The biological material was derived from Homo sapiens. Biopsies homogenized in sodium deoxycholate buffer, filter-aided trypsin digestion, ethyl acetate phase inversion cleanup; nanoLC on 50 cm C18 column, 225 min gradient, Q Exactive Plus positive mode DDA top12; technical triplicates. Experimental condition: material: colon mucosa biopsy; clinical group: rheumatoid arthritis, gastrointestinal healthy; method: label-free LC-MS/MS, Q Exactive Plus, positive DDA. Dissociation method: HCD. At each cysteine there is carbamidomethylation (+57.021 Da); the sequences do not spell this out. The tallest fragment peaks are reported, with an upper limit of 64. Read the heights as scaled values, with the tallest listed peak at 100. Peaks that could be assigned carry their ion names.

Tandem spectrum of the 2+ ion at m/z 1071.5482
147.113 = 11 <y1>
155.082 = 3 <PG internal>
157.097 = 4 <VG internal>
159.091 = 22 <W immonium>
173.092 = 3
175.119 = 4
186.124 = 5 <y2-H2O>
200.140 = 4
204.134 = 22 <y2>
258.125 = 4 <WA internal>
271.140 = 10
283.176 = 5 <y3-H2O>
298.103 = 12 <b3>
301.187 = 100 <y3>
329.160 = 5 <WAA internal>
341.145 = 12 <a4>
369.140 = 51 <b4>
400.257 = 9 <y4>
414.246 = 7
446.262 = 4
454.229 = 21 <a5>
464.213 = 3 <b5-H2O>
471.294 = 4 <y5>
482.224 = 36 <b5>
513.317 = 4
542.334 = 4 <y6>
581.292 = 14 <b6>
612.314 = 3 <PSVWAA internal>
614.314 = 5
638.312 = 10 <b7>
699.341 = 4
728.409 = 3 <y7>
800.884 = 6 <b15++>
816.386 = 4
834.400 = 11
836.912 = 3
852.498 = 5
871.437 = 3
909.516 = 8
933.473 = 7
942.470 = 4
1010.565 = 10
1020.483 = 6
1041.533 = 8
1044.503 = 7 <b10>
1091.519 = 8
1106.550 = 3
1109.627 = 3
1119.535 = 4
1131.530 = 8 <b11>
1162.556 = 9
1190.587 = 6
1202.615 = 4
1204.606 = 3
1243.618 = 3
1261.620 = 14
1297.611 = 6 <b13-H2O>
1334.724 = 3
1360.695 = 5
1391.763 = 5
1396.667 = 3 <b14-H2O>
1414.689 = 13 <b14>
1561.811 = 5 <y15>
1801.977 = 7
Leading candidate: (pyro)-QDAAIVGYKDSPSVWAAVPGK
Conf.: confident, 99%
Mods: cyclisation to pyroglutamate on the N-terminus | Formula: C98H148N24O30 | Precursor mass error: +1.2 ppm | Protein: Profilin-1 (PFN1, P07737) | Residues: 18-38